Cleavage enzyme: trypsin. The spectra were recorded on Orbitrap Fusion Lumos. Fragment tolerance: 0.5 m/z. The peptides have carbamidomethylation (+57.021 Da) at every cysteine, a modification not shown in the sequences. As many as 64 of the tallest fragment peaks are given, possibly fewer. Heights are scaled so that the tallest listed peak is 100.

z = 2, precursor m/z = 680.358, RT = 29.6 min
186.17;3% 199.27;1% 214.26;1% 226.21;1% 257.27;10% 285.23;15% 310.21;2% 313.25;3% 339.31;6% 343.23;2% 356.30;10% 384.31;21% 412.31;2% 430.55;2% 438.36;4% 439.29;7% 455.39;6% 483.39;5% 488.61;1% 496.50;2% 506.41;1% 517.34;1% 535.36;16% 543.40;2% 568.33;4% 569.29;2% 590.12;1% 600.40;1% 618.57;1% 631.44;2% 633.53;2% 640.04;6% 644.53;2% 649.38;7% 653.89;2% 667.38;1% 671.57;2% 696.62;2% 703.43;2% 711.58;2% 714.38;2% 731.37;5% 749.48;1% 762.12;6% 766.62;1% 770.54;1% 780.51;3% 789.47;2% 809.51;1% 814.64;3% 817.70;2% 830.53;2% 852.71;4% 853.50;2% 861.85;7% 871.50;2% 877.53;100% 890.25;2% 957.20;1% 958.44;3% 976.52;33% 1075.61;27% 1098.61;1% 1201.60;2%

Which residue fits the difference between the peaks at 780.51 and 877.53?
The match is proline (P): gap 97.02, residue mass 97.05.

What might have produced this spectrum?
AGGVVVPMNPQYK, 99%

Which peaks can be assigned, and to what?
{"y7": 877.53, "y8": 976.52, "y9": 1075.61, "b5": 384.31, "y4": 535.36, "b4": 285.23, "a4": 257.27, "a5": 356.30, "y7++": 439.29, "y5": 649.38, "a6": 455.39, "b6": 483.39, "y3": 438.36, "y6": 780.51, "b3": 186.17, "y5-H2O": 631.44, "parent-H2O++": 671.57, "y2": 310.21}